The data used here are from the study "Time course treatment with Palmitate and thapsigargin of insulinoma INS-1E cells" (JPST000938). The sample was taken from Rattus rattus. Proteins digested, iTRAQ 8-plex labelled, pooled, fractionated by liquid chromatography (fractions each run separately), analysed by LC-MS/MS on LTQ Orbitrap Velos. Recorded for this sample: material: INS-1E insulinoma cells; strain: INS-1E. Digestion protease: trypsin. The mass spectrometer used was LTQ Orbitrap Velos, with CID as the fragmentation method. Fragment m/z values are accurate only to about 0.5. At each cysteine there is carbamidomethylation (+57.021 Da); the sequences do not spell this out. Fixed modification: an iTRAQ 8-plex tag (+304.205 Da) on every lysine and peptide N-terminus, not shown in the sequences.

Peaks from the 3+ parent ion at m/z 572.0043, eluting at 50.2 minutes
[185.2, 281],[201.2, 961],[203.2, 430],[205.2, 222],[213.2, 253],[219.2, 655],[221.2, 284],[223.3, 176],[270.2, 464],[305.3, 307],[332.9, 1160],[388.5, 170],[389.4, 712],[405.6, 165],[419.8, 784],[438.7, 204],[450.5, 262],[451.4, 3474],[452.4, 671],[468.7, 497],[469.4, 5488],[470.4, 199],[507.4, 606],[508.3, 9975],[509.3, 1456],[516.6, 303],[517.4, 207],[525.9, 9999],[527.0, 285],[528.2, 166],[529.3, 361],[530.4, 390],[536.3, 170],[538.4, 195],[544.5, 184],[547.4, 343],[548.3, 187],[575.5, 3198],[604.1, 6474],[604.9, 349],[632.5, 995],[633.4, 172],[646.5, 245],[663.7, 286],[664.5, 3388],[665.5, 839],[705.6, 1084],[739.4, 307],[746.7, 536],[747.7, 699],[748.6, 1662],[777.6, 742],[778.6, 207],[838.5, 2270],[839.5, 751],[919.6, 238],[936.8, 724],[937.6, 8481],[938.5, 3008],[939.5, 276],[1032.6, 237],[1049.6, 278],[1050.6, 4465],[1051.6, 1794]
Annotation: 332.9 -> y4++ | 389.4 -> y5++ | 419.8 -> b5++ | 451.4 -> y1 | 469.4 -> b6++ | 508.3 -> y2 | 525.9 -> b7++ | 547.4 -> y3-H2O | 575.5 -> b8++ | 604.1 -> b9++ | 632.5 -> b10++ | 646.5 -> y4-H2O | 664.5 -> y4 | 665.5 -> y4 M+1 | 739.4 -> b4 | 777.6 -> y5 | 778.6 -> y5 M+1 | 838.5 -> b5 | 839.5 -> b5 M+1 | 937.6 -> b6 | 938.5 -> b6 M+1 | 1032.6 -> b7-H2O | 1050.6 -> b7 | 1051.6 -> b7 M+1
Ranking: {"FGDDVVLVGGK": "very strong, 99%"}
Modified residues: only the fixed ones
Share of listed intensity explained: 80%
Backbone bonds with an ion: 7 of 10
Observed mass: 1712.991 Da
Residues the ladder does not order: F1-D4